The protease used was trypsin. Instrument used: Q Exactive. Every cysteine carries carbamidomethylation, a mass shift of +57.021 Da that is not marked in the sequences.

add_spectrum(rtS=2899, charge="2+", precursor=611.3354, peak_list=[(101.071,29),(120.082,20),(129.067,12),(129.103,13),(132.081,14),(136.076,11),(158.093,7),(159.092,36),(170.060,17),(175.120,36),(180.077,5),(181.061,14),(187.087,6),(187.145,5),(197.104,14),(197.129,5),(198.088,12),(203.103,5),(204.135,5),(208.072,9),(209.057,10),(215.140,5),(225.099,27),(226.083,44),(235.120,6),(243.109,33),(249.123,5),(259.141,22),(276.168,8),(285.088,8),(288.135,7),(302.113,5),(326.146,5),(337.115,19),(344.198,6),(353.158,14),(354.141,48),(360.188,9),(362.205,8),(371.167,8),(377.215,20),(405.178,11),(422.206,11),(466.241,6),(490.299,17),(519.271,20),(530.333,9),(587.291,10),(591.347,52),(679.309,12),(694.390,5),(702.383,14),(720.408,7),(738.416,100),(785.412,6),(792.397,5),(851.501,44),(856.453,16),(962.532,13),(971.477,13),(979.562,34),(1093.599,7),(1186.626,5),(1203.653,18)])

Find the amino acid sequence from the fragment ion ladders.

Neutral precursor mass: 1220.656 Da, from m/z 611.3354 at charge 2+.

The y-ion series, read from the C-terminus, with a start of 19.018 (water plus a proton):
y1 175.120: +156.102 = R
y2 276.168: +101.048 = T
y3 377.215: +101.047 = T
y4 490.299: +113.084 = L/I
y5 591.347: +101.048 = T
y6 738.416: +147.069 = F
y7 851.501: +113.085 = L/I
y8 979.562: +128.061 = Q
y9 1093.599: +114.037 = N
Remaining mass between the last y ion and MH+: 128.06 = Q

The b ladder begins at 1.007 (a proton) and is read from the N-terminus:
b2 243.109: +242.102 = a gap that could be N + Q
b3 371.167: +128.058 = Q

This spectrum was matched to QNQLFTLTTR, which has a computed mass of 1220.651 Da. The mass differences alone cannot distinguish L from I.

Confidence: confident
Fragment annotation: 101.071 (a1), 120.082 (F immonium), 158.093 (y1-NH3), 175.120 (y1), 187.145 (int TL-CO), 197.129 (int TL-H2O), 203.103 (int TT), 215.140 (int TL), 225.099 (b2-H2O), 226.083 (b2-NH3), 243.109 (b2), 249.123 (int FT), 259.141 (y2-NH3), 276.168 (y2), 344.198 (int LFT-H2O), 353.158 (b3-H2O), 354.141 (b3-NH3), 360.188 (y3-NH3), 362.205 (int LFT), 371.167 (b3), 377.215 (y3), 466.241 (b4-H2O), 490.299 (y4), 591.347 (y5), 720.408 (y6-H2O), 738.416 (y6), 851.501 (y7), 962.532 (y8-NH3), 979.562 (y8), 1093.599 (y9)